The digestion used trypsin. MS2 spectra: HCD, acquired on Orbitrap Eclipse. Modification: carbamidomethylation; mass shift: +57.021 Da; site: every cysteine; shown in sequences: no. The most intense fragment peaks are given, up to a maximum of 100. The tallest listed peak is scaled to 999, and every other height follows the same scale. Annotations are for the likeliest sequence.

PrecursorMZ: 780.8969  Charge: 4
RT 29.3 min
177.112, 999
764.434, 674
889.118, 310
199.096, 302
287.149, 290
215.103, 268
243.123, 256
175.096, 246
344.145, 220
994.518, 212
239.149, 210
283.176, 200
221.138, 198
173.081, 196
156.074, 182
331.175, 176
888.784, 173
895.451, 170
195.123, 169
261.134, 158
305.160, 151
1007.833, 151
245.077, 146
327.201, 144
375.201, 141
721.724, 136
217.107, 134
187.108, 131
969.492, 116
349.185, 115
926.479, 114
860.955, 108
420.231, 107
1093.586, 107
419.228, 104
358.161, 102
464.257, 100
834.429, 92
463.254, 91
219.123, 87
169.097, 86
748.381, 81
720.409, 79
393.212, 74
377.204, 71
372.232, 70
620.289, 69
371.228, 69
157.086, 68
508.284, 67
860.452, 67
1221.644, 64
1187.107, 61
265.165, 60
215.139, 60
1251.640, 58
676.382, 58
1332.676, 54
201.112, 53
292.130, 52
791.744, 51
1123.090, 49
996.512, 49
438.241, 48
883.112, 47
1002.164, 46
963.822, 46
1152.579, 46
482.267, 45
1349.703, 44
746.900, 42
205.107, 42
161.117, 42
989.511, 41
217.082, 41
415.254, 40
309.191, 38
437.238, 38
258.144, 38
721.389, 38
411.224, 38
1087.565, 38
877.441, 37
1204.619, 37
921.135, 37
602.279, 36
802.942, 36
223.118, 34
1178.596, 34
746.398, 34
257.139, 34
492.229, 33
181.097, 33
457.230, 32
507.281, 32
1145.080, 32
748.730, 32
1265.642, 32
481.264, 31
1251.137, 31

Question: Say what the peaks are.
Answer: y3+ at 377.20; y4+ at 492.23; y6+ at 748.38; y7+ at 895.45; y8+ at 994.52; y9+ at 1093.59; y10+ at 1221.64; y11+ at 1349.70; y18+++ at 748.73; y21++ at 1332.68; y21+++ at 888.78; y22+++ at 926.48; y23+++ at 969.49; y24+++ at 1007.83; b2+ at 215.10; b3+ at 344.15; b4+ at 457.23; b5+ at 620.29; b19++ at 1187.11; b20++ at 1251.14; b20+++ at 834.43; y2-H2O+ at 258.14; y7-H2O+ at 877.44; y10-NH3+ at 1204.62; b5-H2O+ at 602.28; a2+ at 187.11; internal QVV at 327.20; internal DEL at 358.16; y21+++ 13C at 889.12; b20++ 13C at 1251.64

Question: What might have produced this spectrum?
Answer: VDELYQEAVRYNKYQQVVFKQDTEK
Confidence: 99%

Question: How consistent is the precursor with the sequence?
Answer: Compared with the calculated m/z (780.8964), the error amounts to +0.7 ppm.

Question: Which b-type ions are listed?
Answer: b2, b3, b4, b5, b19 and b20.